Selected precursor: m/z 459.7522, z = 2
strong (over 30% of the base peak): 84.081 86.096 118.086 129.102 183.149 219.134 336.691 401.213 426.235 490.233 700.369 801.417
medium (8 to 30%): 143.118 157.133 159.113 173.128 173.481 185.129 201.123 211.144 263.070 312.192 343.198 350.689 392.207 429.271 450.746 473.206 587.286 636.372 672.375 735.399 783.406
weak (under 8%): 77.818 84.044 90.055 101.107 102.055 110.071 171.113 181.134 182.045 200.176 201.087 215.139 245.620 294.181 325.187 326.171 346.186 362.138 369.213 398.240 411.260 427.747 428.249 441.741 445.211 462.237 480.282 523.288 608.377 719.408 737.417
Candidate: KVDM[+15.9949]PITV (prob. 0.99)
Modified residues: oxidation on M4
Chemical formula: C40H71N9O13S
Mass error: +0.7 ppm
Explained intensity: 73%
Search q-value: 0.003
Protein's organism: Homo sapiens
Residues the ladder does not order: K1-D3
Peaks accounted for: 84.081 K-NH3 immonium | 86.096 L/I immonium | 101.107 a1+ | 118.086 y1+ | 200.176 a2+ | 201.123 y2-H2O+ | 211.144 b2-NH3+ | 215.139 internal IT | 219.134 y2+ | 245.620 b4++ | 263.070 internal DM[+15.9949] | 294.181 internal PIT-H2O | 312.192 internal PIT | 325.187 b3-H2O+ | 326.171 b3-NH3+ | 343.198 b3+ | 350.689 b6++ | 362.138 internal VDM[+15.9949] | 392.207 b7-H2O++ | 401.213 b7++ | 411.260 y4-H2O+ | 426.235 b4-CH4SO+ | 429.271 y4+ | 450.746 precursor-H2O++ | 462.237 a4+ | 473.206 b4-NH3+ | 490.233 b4+ | 523.288 b5-CH4SO+ | 587.286 b5+ | 636.372 b6-CH4SO+ | 672.375 a6+ | 700.369 b6+ | 737.417 b7-CH4SO+ | 783.406 b7-H2O+ | 801.417 b7+

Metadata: Organism of origin: Homo sapiens. Sample conditions: run type: fraction series; strain: SK-N-MC expressing HLA-A*02:01; material: cells; health: Ewing sarcoma; treatment: interferon gamma; dose: 100 IU/mL; time: 24 h; extract: HLA class I peptides (bb7.2 immunoprecipitation); fraction: 10. These are peptides measured without any protease digest. Data were collected with HCD fragmentation on Orbitrap Fusion.